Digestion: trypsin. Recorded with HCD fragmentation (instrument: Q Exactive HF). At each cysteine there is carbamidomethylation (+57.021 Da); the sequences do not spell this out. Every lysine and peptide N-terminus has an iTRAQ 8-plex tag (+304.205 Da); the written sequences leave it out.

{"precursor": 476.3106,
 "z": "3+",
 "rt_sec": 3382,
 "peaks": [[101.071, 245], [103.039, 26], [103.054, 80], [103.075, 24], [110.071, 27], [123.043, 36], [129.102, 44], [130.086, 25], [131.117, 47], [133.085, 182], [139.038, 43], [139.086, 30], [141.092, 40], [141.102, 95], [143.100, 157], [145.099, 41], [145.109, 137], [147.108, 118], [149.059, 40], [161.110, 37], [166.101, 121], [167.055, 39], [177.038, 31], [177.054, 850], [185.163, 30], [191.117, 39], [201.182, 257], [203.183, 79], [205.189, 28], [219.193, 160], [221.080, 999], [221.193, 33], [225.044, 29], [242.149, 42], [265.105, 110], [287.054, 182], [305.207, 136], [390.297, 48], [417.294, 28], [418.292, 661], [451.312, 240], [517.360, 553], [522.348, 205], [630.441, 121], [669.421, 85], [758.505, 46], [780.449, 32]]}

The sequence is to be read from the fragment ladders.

Precursor m/z = 476.3106, charge = 3+, neutral mass = 1425.910 Da.

y series (read from the C-terminus; start 19.018, water plus a proton):
y1 451.312: +432.294 = K(+304.21)
y2 522.348: +71.036 = A
y3 669.421: +147.073 = F
Spacing between the final y ion and MH+: 757.50 = a gap that this step does not resolve

b-ion ladder, read starting at the N-terminus, from a single proton (1.007):
b1 418.292: +417.285 = L/I with the terminal +304.21
b2 517.360: +99.068 = V
b3 630.441: +113.081 = L/I
b4 758.505: +128.064 = Q
(MH+ - H2O) less the final b ion: 650.40 = a gap that this step does not resolve

Sequence matched: LVLQFAK (theoretical mass 1425.917 Da). These steps cannot tell L from I.

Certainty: 0.99
Peak identities: 418.29 b_1; 517.36 b_2; 101.07 imm(Q); 451.31 y_1; 522.35 y_2; 305.21 whole tag; 630.44 b_3; 669.42 y_3; 390.30 a_1; 758.51 b_4; 780.45 y_4-NH3